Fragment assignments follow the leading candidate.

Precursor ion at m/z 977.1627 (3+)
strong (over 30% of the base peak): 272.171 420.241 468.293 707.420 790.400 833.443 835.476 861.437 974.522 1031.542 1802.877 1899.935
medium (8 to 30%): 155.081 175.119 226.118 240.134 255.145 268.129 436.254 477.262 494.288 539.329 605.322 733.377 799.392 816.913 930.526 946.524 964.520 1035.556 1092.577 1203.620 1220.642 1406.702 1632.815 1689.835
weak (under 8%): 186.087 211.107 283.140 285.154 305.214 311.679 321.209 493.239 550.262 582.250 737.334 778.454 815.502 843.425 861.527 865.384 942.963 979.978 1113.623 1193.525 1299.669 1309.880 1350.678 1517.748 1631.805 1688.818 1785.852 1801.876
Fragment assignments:
155.08	internal GP
175.12	y_1
186.09	internal GQ
211.11	internal PP[+15.9949]
226.12	internal PQ
240.13	internal APA
255.15	y_2-NH3
268.13	internal GPP[+15.9949]
272.17	y_2
283.14	internal GPQ
305.21	intact tag
420.24	b_1
436.25	internal PAAPV
468.29	y_4
477.26	b_2
493.24	internal PP[+15.9949]GPQ
539.33	y_5
550.26	internal PP[+15.9949]GPQG
582.25	internal P[+15.9949]GPQGE
605.32	b_3
707.42	y_7
733.38	b_4
778.45	y_8
790.40	b_5
833.44	a_6
835.48	y_9
843.43	b_6-H2O
861.44	b_6
946.52	a_7
964.52	y_10
974.52	b_7
1031.54	b_8
1035.56	y_11
1092.58	y_12
1203.62	y_13-NH3
1220.64	y_13
1406.70	y_15
1631.81	y_17
1688.82	y_18
1801.88	y_19
Peptide call: [+304.2071]-DGQQGAIGPP[+15.9949]GPQGEQGAEGAPAAPVPR (fair)
Precursor neutral mass: 2928.466 Da

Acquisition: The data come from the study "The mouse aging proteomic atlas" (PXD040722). The sample derives from Mus musculus. Experimental condition: strain: C57BL/6J; genotype: wild type; mixed in run: ages 6, 15, 24 and 30 months. Enzyme used for proteolysis: trypsin. The instrument used was Orbitrap Fusion Lumos.